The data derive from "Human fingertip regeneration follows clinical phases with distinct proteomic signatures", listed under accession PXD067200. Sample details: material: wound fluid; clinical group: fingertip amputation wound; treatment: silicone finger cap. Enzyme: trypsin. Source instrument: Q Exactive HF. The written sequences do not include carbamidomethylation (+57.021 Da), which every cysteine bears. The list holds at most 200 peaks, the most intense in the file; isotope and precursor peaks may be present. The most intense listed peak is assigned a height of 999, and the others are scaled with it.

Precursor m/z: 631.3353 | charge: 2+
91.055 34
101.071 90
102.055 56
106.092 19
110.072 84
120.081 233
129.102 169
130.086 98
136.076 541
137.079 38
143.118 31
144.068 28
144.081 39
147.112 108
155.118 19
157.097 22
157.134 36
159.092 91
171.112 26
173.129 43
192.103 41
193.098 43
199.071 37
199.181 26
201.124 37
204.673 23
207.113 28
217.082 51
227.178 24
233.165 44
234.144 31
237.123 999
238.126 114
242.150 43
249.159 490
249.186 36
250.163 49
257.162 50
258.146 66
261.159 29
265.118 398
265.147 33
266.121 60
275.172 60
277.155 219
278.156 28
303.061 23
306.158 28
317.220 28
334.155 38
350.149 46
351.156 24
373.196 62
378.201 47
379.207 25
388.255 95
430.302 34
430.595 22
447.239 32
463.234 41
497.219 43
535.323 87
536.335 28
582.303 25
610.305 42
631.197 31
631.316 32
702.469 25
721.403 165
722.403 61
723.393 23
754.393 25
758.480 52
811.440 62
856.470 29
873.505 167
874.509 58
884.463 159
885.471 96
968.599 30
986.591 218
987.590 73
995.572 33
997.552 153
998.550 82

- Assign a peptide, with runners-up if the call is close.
  1) TYLYWFLQK (almost certain)

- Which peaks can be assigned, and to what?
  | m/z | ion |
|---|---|
| 237.123 | a(2)+ |
| 136.076 | immonium Y |
| 249.159 | YL-CO internal |
| 265.118 | b(2)+ |
| 120.081 | immonium F |
| 277.155 | YL internal |
| 129.102 | y(1)-H2O+ |
| 721.403 | y(5)+ |
| 884.463 | y(6)+ |
| 997.552 | y(7)+ |
| 238.126 | a(2)+ isotope |
| 147.112 | y(1)+ |
| 130.086 | y(1)-NH3+ |
| 885.471 | y(6)+ isotope |
| 388.255 | y(3)+ |
| 159.092 | immonium W |
| 101.071 | immonium Q |
| 535.323 | y(4)+ |
| 998.550 | y(7)+ isotope |
| 258.146 | y(2)-NH3+ |
| 722.403 | y(5)+ isotope |
| 266.121 | b(2)+ isotope |
| 275.172 | y(2)+ |
| 257.162 | y(2)-H2O+ |
| 250.163 | YL-CO internal isotope |
| 378.201 | b(3)+ |
| 350.149 | YW internal |
| 233.165 | FL-CO internal |
| 497.219 | YWF internal |
| 242.150 | LQ internal |
| 610.305 | LYWF internal |
| 463.234 | LYW internal |
| 137.079 | immonium Y isotope |
| 334.155 | WF internal |
| 447.239 | WFL internal |
| 261.159 | FL internal |
| 306.158 | WF-CO internal |
| 278.156 | YL internal isotope |
| 379.207 | b(3)+ isotope |
| 351.156 | YW internal isotope |

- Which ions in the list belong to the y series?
  y1, y2, y3, y4, y5, y6 and y7.